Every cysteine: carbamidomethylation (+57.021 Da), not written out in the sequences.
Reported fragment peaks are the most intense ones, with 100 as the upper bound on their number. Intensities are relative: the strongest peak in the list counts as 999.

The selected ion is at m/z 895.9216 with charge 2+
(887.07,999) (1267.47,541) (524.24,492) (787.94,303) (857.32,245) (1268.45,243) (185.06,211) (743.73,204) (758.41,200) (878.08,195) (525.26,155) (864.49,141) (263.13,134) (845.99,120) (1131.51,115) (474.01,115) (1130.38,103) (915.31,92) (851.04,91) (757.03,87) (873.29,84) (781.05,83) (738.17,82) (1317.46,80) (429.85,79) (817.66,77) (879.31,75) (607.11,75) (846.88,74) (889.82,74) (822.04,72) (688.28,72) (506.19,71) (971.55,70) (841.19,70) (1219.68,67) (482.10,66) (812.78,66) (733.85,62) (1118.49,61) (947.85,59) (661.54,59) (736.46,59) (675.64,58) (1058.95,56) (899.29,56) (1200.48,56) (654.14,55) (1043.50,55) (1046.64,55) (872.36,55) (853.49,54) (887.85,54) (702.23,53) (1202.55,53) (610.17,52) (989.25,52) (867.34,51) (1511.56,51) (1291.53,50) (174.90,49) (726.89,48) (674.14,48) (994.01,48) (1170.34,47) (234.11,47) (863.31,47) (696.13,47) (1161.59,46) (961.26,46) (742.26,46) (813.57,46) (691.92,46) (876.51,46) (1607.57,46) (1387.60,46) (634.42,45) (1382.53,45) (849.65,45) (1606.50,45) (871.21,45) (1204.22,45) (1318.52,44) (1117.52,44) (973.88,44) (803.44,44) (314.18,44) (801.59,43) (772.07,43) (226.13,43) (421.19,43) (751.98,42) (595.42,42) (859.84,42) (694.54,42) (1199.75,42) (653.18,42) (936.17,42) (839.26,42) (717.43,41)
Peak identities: 887.07 [precursor-H2O++], 1267.47 [y10+], 524.24 [b4+], 1268.45 [y10+ iso1], 185.06 [y1+], 525.26 [b4+ iso1], 263.13 [b2-NH3+], 474.01 [y3+], 1130.38 [y9+], 915.31 [y7+], 1317.46 [b11+], 506.19 [b4-H2O+], 1043.50 [y8+], 1511.56 [y12+], 674.14 [y5+], 1382.53 [y11+], 1318.52 [b11+ iso1], 1117.52 [b9+], 314.18 [y2+], 839.26 [y13++]
Top candidate: LR[Label:13C(6)15N(4)]EDHSQLQAECER[Label:13C(6)15N(4)]
How sure: near certain, 99%
Other contenders: n/a
PTMs: a heavy SILAC label on R2 and a heavy SILAC label on R14
Formula: C58[13C]12H115N17[15N]8O27S
Bond coverage: 11 of 13
Source protein: Mitotic spindle assembly checkpoint protein MAD1 (MAD1L1, Q9Y6D9)
Protein positions: 557-570
Protein's organism: Homo sapiens
Observed mass: 1789.829 Da

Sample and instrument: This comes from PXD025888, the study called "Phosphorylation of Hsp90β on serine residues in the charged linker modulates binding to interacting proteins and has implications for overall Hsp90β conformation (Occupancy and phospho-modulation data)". Sample from Homo sapiens. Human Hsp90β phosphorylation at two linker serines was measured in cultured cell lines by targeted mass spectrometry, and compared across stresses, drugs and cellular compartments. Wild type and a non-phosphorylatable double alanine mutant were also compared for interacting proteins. MS/MS acquired on Orbitrap Fusion. Fragment masses are of low resolution, good to about 0.5 m/z.